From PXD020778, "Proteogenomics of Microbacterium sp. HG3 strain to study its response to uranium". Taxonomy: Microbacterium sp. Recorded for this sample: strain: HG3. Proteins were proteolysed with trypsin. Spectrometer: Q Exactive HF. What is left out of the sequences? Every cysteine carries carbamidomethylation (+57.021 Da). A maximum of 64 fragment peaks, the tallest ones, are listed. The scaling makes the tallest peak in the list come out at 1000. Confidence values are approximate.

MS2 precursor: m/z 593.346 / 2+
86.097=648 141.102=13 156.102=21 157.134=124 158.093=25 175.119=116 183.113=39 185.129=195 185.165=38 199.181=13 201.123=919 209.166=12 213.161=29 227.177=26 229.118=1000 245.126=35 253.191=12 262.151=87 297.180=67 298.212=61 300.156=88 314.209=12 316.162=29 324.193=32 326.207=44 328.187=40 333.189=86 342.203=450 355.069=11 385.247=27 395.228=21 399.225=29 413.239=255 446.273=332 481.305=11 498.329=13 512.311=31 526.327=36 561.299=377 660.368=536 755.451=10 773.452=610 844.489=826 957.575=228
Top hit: DLLALVDLASR - firm, 99%
Modified residues: none; Calculated mass: 1184.6765 Da; Explained intensity: 96%; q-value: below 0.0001; Residues whose order the peaks leave open: D1-L2
Peak annotations: 229.118 -> b2; 201.123 -> a2; 844.489 -> y8; 86.097 -> L/I immonium; 773.452 -> y7; 660.368 -> y6; 342.203 -> b3; 561.299 -> y5; 446.273 -> y4; 413.239 -> b4; 957.575 -> y9; 185.129 -> internal-LA; 157.134 -> internal-LA-CO; 175.119 -> y1; 300.156 -> internal-DLA; 262.151 -> y2; 333.189 -> y3; 298.212 -> internal-LLA; 328.187 -> internal-LVD; 185.165 -> internal-LV-CO; 526.327 -> b5; 245.126 -> y2-NH3; 324.193 -> b3-H2O; 399.225 -> internal-ALVD; 213.161 -> internal-LV; 316.162 -> y3-NH3; 385.247 -> a4; 227.177 -> internal-LL; 158.093 -> y1-NH3; 395.228 -> b4-H2O; 498.329 -> a5; 199.181 -> internal-LL-CO; 314.209 -> a3